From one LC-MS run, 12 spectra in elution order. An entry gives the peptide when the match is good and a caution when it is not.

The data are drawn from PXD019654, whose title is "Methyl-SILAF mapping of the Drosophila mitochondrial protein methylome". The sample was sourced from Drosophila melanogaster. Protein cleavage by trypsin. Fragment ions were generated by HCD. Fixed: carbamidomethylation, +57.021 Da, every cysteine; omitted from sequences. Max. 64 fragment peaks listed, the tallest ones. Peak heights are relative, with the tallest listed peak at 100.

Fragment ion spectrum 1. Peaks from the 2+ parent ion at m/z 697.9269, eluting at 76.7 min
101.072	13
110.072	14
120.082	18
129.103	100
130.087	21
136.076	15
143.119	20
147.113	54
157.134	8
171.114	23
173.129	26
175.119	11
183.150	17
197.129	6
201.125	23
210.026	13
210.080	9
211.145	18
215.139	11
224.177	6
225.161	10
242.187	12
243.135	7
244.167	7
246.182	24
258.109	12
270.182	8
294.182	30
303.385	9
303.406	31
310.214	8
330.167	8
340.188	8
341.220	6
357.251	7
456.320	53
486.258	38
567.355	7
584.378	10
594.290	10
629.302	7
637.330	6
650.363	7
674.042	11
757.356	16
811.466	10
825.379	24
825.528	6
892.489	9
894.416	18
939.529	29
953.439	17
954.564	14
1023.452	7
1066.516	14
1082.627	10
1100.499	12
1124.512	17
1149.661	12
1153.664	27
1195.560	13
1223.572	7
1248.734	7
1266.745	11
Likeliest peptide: KLAQEQIQPLVK [99%]
Fragment annotation:
| m/z | ion |
|---|---|
| 147.113 | y1 |
| 246.182 | y2 |
| 456.320 | y4 |
| 584.378 | y5 |
| 825.528 | y7 |
| 954.564 | y8 |
| 1082.627 | y9 |
| 1153.664 | y10 |
| 1266.745 | y11 |
| 242.187 | b2 |
| 811.466 | b7 |
| 939.529 | b8 |
| 1149.661 | b10 |
| 1248.734 | b11 |
| 129.103 | y1-H2O |
| 130.087 | y1-NH3 |
| 567.355 | y5-NH3 |
| 224.177 | b2-H2O |
| 225.161 | b2-NH3 |
| 310.214 | internal-PLV |
| 101.072 | immonium Q |

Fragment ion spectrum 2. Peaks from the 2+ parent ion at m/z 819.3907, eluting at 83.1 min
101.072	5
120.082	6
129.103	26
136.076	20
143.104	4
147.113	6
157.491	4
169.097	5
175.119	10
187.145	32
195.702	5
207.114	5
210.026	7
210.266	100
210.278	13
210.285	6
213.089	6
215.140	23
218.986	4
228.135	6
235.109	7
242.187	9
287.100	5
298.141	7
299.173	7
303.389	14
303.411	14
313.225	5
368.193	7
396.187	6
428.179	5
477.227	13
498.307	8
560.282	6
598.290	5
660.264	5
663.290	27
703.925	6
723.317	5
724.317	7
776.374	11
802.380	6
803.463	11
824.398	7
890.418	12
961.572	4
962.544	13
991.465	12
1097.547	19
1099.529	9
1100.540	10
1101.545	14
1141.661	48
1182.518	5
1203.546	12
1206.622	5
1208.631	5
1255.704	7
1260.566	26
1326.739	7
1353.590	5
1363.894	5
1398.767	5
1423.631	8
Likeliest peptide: TLYGPDTNLGEACAR [99%]
Fragment annotation:
| m/z | ion |
|---|---|
| 175.119 | y1 |
| 477.227 | y4 |
| 663.290 | y6 |
| 776.374 | y7 |
| 890.418 | y8 |
| 991.465 | y9 |
| 1203.546 | y11 |
| 1260.566 | y12 |
| 1423.631 | y13 |
| 215.140 | b2 |
| 187.145 | a2 |
| 428.179 | internal-PDTN |
| 136.076 | immonium Y |

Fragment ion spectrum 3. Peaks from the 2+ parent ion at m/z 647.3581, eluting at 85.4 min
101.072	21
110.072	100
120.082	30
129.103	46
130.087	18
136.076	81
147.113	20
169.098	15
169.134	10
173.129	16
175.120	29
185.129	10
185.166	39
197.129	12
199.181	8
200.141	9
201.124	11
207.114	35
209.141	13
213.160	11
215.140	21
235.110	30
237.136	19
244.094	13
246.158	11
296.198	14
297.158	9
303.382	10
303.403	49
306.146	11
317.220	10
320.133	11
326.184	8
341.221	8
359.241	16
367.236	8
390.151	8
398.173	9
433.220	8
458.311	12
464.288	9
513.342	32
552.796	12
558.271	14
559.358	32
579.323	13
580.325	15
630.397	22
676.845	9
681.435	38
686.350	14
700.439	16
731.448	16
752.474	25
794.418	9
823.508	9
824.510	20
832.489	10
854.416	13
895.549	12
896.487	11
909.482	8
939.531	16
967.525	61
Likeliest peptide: SFYAAAPAPVVAK at M+2 [90%]
Fragment annotation:
| m/z | ion |
|---|---|
| 147.113 | y1 |
| 317.220 | y3 |
| 513.342 | y5 |
| 681.435 | y7 |
| 341.221 | y7²⁺ |
| 752.474 | y8 |
| 823.508 | y9 |
| 235.110 | b2 |
| 398.173 | b3 |
| 129.103 | y1-H2O |
| 130.087 | y1-NH3 |
| 200.141 | y2-H2O |
| 201.124 | y2-NH3 |
| 207.114 | a2 |
| 296.198 | internal-PVV |
| 306.146 | internal-YAA |
| 367.236 | internal-APVV |
| 464.288 | internal-PAPVV |
| 120.082 | immonium F |
| 136.076 | immonium Y |
| 824.510 | y9 M+1 |

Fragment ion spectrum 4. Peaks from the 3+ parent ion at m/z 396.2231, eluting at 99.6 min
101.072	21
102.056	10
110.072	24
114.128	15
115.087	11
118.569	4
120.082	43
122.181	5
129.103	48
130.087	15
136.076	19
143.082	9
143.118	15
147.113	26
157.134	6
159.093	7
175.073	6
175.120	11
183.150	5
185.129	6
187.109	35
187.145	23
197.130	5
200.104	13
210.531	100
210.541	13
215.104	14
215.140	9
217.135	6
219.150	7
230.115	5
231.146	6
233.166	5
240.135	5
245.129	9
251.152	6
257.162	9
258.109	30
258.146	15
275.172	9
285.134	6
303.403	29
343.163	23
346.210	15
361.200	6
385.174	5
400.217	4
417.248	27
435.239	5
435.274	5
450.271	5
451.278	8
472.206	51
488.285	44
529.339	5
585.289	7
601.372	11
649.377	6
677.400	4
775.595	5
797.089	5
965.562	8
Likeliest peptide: DVQEIIAAAQK at M+1 [99%]
Fragment annotation:
| m/z | ion |
|---|---|
| 147.113 | y1 |
| 275.172 | y2 |
| 346.210 | y3 |
| 417.248 | y4 |
| 488.285 | y5 |
| 601.372 | y6 |
| 215.104 | b2 |
| 343.163 | b3 |
| 472.206 | b4 |
| 585.289 | b5 |
| 129.103 | y1-H2O |
| 130.087 | y1-NH3 |
| 257.162 | y2-H2O |
| 258.146 | y2-NH3 |
| 400.217 | y4-NH3 |
| 187.109 | a2 |
| 101.072 | immonium Q |
| 102.056 | immonium E |

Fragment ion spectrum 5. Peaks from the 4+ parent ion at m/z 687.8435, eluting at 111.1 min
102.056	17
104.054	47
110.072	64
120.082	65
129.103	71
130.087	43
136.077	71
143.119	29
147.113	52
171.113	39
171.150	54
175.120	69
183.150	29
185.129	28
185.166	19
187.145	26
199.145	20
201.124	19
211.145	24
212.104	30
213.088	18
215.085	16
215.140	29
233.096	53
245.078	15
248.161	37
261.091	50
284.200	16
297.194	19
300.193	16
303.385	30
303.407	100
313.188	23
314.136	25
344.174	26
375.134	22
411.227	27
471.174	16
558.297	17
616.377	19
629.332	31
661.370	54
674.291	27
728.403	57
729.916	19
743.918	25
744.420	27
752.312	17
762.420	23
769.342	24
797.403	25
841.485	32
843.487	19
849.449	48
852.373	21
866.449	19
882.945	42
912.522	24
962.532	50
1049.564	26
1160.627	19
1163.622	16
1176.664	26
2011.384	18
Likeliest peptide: LPDEEANTITAYHEGGHAIVAFYTK at M+1 [99%]
Fragment annotation:
| m/z | ion |
|---|---|
| 147.113 | y1 |
| 248.161 | y2 |
| 411.227 | y3 |
| 558.297 | y4 |
| 629.332 | y5 |
| 728.403 | y6 |
| 841.485 | y7 |
| 912.522 | y8 |
| 1049.564 | y9 |
| 1163.622 | y11 |
| 882.945 | y16²⁺ |
| 211.145 | b2 |
| 769.342 | b7 |
| 129.103 | y1-H2O |
| 130.087 | y1-NH3 |
| 752.312 | b7-NH3 |
| 852.373 | b8-H2O |
| 183.150 | a2 |
| 284.200 | internal-AIV |
| 471.174 | internal-PDEE |
| 102.056 | immonium E |
| 110.072 | immonium H |
| 120.082 | immonium F |
| 136.077 | immonium Y |

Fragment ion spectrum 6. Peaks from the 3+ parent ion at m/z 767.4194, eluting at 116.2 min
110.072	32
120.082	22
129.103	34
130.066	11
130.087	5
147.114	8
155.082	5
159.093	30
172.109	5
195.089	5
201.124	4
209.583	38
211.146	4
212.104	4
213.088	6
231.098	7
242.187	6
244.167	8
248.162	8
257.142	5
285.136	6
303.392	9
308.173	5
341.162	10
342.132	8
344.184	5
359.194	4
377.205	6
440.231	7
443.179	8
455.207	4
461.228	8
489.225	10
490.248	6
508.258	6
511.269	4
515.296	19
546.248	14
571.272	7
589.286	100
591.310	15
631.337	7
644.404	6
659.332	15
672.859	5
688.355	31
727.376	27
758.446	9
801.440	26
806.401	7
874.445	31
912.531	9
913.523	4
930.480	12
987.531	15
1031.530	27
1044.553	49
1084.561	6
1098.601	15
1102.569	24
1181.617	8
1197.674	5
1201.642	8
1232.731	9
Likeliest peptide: IKTTSINPGWVATEIVPDETK at M+1 [99%]
Fragment annotation:
| m/z | ion |
|---|---|
| 147.114 | y1 |
| 248.162 | y2 |
| 377.205 | y3 |
| 589.286 | y5 |
| 688.355 | y6 |
| 801.440 | y7 |
| 930.480 | y8 |
| 1031.530 | y9 |
| 1102.569 | y10 |
| 1201.642 | y11 |
| 242.187 | b2 |
| 644.404 | b6 |
| 758.446 | b7 |
| 1098.601 | b10 |
| 1197.674 | b11 |
| 129.103 | y1-H2O |
| 130.087 | y1-NH3 |
| 359.194 | y3-H2O |
| 571.272 | y5-H2O |
| 1084.561 | y10-H2O |
| 155.082 | internal-PG |
| 201.124 | internal-SI |
| 212.104 | internal-NP |
| 213.088 | internal-PD |
| 231.098 | internal-TE |
| 341.162 | internal-PGW |
| 342.132 | internal-PDE |
| 344.184 | internal-TEI |
| 440.231 | internal-PGWV |
| 443.179 | internal-PDET |
| 455.207 | internal-NPGW |
| 511.269 | internal-PGWVA |
| 159.093 | immonium W |

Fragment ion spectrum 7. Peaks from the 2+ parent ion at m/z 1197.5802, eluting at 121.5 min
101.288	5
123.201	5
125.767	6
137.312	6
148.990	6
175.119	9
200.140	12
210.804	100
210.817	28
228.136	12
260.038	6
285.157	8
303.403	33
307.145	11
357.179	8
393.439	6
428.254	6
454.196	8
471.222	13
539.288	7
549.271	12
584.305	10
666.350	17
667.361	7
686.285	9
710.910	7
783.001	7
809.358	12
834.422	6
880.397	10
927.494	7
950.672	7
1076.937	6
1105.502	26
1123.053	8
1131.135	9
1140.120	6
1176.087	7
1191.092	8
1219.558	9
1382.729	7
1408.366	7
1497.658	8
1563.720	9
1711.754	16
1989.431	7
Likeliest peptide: NLGADLVVDYN[Deamidated]NPQAMEELCK [75%] / NLGADLVVDYNN[Deamidated]PQAMEELCK [5%] / NLGADLVVDYNNPQAMEELCK at M+1 [5%]
Either deamidation, or the instrument picked a heavier isotope.
Fragment annotation, assuming the first:
| m/z | ion |
|---|---|
| 307.145 | y2 |
| 549.271 | y4 |
| 809.358 | y6 |
| 880.397 | y7 |
| 1105.502 | y9 |
| 1219.558 | y10 |
| 1497.658 | y12 |
| 1711.754 | y14 |
| 228.136 | b2 |
| 285.157 | b3 |
| 471.222 | b5 |
| 584.305 | b6 |
| 454.196 | b5-NH3 |
| 666.350 | b7-NH3 |
| 200.140 | a2 |
| 357.179 | internal-LGAD |
| 686.285 | internal-PQAMEE |

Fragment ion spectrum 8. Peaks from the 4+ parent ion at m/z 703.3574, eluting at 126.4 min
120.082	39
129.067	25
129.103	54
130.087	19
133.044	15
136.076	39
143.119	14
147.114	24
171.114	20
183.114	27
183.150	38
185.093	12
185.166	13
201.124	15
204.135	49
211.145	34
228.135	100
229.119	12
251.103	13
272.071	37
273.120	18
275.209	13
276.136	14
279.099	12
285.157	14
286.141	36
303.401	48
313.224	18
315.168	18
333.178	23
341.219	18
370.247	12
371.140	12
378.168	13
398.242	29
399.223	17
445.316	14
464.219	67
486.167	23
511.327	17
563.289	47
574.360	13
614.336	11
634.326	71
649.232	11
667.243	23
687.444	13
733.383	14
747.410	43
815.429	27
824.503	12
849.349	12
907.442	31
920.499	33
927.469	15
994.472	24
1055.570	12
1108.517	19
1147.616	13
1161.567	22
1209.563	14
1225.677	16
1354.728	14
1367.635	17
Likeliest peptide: ECVDYVTTPLFQEGLCAHLEGLKK at M+3 [99%]
Fragment annotation:
| m/z | ion |
|---|---|
| 147.114 | y1 |
| 275.209 | y2 |
| 445.316 | y4 |
| 574.360 | y5 |
| 687.444 | y6 |
| 824.503 | y7 |
| 1055.570 | y9 |
| 1225.677 | y11 |
| 1354.728 | y12 |
| 815.429 | y14²⁺ |
| 920.499 | y16²⁺ |
| 667.243 | b5 |
| 129.103 | y1-H2O |
| 130.087 | y1-NH3 |
| 733.383 | y13-NH3²⁺ |
| 272.071 | b2-H2O |
| 371.140 | b3-H2O |
| 486.167 | b4-H2O |
| 649.232 | b5-H2O |
| 849.349 | b7-H2O |
| 1108.517 | b19-H2O²⁺ |
| 378.168 | internal-VDY |
| 399.223 | internal-VTTP |
| 120.082 | immonium F |
| 133.044 | immonium C(cam) |
| 136.076 | immonium Y |

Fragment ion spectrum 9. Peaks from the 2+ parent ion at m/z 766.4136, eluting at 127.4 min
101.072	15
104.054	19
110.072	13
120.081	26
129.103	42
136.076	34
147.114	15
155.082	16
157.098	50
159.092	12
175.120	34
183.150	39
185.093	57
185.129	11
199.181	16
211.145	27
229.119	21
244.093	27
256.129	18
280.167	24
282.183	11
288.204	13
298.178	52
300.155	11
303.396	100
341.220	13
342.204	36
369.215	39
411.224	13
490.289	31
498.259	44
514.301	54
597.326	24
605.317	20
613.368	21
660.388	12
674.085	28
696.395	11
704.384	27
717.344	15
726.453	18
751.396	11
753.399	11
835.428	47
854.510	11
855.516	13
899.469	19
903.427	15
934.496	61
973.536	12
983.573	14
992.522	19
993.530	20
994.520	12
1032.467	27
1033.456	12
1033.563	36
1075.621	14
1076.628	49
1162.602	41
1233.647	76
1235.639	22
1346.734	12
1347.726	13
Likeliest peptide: SPIAEVVMVDTLEK at M+1 [99%]
Fragment annotation:
| m/z | ion |
|---|---|
| 147.114 | y1 |
| 490.289 | y4 |
| 605.317 | y5 |
| 704.384 | y6 |
| 835.428 | y7 |
| 934.496 | y8 |
| 1033.563 | y9 |
| 1162.602 | y10 |
| 1233.647 | y11 |
| 1346.734 | y12 |
| 185.093 | b2 |
| 298.178 | b3 |
| 369.215 | b4 |
| 498.259 | b5 |
| 597.326 | b6 |
| 696.395 | b7 |
| 129.103 | y1-H2O |
| 280.167 | b3-H2O |
| 157.098 | a2 |
| 341.220 | a4 |
| 183.150 | internal-PI-CO |
| 185.129 | internal-IA |
| 211.145 | internal-PI |
| 229.119 | internal-EV |
| 282.183 | internal-PIA |
| 300.155 | internal-AEV |
| 411.224 | internal-PIAE |
| 104.054 | immonium M |
| 1347.726 | y12 M+1 |

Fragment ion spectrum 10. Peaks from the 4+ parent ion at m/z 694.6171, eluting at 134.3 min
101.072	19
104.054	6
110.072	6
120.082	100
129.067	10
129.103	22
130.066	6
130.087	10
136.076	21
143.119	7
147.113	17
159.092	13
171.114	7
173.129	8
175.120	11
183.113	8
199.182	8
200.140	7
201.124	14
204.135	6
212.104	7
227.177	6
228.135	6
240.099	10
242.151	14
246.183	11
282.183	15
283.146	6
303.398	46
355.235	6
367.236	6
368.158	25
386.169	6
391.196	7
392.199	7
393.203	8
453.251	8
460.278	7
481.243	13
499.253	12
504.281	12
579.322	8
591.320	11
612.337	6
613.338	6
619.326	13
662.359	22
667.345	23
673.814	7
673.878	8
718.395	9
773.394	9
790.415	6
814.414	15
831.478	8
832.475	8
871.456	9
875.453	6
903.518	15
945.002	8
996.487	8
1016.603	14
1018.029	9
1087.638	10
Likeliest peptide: EQQILQFFVQRPNENLQAMDVVK at M+1 [85%] / other [15%]
Fragment annotation:
| m/z | ion |
|---|---|
| 147.113 | y1 |
| 246.183 | y2 |
| 173.129 | y3²⁺ |
| 460.278 | y4 |
| 591.320 | y5 |
| 662.359 | y6 |
| 790.415 | y7 |
| 1018.029 | y17²⁺ |
| 386.169 | b3 |
| 499.253 | b4 |
| 612.337 | b5 |
| 129.103 | y1-H2O |
| 130.087 | y1-NH3 |
| 773.394 | y7-NH3 |
| 240.099 | b2-H2O |
| 368.158 | b3-H2O |
| 481.243 | b4-H2O |
| 355.235 | internal-QIL |
| 101.072 | immonium Q |
| 104.054 | immonium M |
| 120.082 | immonium F |
| 613.338 | b5 M+1 |

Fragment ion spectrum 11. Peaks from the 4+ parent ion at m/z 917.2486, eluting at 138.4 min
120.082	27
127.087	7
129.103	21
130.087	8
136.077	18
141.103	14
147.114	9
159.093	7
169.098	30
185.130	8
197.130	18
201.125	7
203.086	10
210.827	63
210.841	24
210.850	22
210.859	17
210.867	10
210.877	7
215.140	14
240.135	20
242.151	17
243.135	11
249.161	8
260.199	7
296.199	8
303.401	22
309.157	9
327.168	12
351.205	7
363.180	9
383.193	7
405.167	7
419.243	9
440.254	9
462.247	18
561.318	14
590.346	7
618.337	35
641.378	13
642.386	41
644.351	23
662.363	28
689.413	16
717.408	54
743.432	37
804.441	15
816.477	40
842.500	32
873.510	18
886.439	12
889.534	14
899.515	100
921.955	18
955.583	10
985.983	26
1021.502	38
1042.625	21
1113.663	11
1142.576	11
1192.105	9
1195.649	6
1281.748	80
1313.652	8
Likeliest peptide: AMMADKDGYNHPLTLLAAGAIAGVPAASLVTPADVIK at M+3 [90%]
Fragment annotation:
| m/z | ion |
|---|---|
| 147.114 | y1 |
| 260.199 | y2 |
| 642.386 | y6 |
| 743.432 | y7 |
| 842.500 | y8 |
| 955.583 | y9 |
| 1042.625 | y10 |
| 1113.663 | y11 |
| 1281.748 | y13 |
| 641.378 | y13²⁺ |
| 203.086 | b2 |
| 405.167 | b4 |
| 886.439 | b16²⁺ |
| 921.955 | b17²⁺ |
| 985.983 | b19²⁺ |
| 1021.502 | b20²⁺ |
| 129.103 | y1-H2O |
| 130.087 | y1-NH3 |
| 240.135 | internal-PAA |
| 242.151 | internal-GAI |
| 327.168 | internal-PAAS |
| 383.193 | internal-PADV |
| 440.254 | internal-PAASL |
| 462.247 | internal-NHPL |
| 136.077 | immonium Y |

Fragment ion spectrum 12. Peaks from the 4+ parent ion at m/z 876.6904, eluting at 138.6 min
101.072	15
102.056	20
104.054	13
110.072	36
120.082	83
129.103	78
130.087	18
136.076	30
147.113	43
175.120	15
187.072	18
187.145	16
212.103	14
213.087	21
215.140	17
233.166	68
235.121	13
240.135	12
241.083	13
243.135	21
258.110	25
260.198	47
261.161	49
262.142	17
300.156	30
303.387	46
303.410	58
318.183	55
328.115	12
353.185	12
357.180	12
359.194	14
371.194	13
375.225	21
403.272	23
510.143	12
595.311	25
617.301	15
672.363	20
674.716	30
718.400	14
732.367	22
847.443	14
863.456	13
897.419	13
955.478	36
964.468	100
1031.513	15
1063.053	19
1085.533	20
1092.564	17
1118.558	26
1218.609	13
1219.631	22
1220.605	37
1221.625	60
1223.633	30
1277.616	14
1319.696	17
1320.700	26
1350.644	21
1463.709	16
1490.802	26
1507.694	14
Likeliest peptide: QELIEHLSNADETLGELFLEEKPFTEDDIK at M+1 [80%] / QELIEHLSN[Deamidated]ADETLGELFLEEKPFTEDDIK [10%]
Either deamidation, or the instrument picked a heavier isotope.
Fragment annotation, assuming the first:
| m/z | ion |
|---|---|
| 147.113 | y1 |
| 260.198 | y2 |
| 375.225 | y3 |
| 964.468 | y8 |
| 1092.564 | y9 |
| 1350.644 | y11 |
| 732.367 | y12²⁺ |
| 955.478 | y16²⁺ |
| 258.110 | b2 |
| 371.194 | b3 |
| 129.103 | y1-H2O |
| 130.087 | y1-NH3 |
| 241.083 | b2-NH3 |
| 353.185 | b3-H2O |
| 595.311 | b5-H2O |
| 1118.558 | b10-NH3 |
| 101.072 | a1 |
| 300.156 | internal-LGE |
| 102.056 | immonium E |
| 110.072 | immonium H |
| 120.082 | immonium F |